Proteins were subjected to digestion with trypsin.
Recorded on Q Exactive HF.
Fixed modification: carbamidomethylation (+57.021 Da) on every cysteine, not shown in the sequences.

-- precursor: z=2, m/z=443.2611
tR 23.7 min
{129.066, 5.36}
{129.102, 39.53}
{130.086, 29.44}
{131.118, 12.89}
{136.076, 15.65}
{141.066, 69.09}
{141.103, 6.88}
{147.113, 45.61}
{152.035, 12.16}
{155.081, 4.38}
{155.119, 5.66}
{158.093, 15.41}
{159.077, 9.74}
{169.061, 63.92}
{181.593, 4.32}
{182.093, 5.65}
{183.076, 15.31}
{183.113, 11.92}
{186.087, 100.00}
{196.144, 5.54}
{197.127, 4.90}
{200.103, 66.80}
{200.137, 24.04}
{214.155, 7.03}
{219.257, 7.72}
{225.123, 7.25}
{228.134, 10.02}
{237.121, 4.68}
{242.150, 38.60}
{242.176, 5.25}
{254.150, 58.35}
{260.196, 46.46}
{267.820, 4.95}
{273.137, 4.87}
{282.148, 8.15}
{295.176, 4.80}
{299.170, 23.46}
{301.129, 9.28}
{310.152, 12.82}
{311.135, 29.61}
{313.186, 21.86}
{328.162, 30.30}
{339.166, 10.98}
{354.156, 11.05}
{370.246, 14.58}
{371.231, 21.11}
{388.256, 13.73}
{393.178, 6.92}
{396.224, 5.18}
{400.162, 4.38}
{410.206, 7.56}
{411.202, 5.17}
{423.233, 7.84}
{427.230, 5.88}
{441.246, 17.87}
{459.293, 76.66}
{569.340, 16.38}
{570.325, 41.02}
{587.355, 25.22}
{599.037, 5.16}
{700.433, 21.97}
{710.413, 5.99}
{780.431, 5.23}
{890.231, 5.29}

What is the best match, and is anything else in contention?
ANLQAQIK, high

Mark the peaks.
147.113 [y1] | 260.196 [y2] | 388.256 [y3] | 459.293 [y4] | 587.355 [y5] | 700.433 [y6] | 186.087 [b2] | 299.170 [b3] | 427.230 [b4] | 129.102 [y1-H2O] | 130.086 [y1-NH3] | 370.246 [y3-H2O] | 371.231 [y3-NH3] | 570.325 [y5-NH3] | 169.061 [b2-NH3] | 282.148 [b3-NH3] | 410.206 [b4-NH3] | 158.093 [a2] | 200.103 [internal QA] | 200.137 [internal NL-CO] | 214.155 [internal LQ-CO] | 228.134 [internal NL] | 242.150 [internal LQ] | 313.186 [internal LQA] | 328.162 [internal QAQ] | 441.246 [internal LQAQ]

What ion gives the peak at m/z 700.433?
The m/z 700.433 peak is y6, meaning the last 6 residues (LQAQIK), charge 1+.

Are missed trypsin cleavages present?
No missed cleavages.

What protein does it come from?
Small ribosomal subunit protein bS20 (rpsT, B4F2T3, Proteus mirabilis), residues 77 to 84.

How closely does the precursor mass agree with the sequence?
From the calculated m/z, 443.2613, an error of -0.4 ppm follows.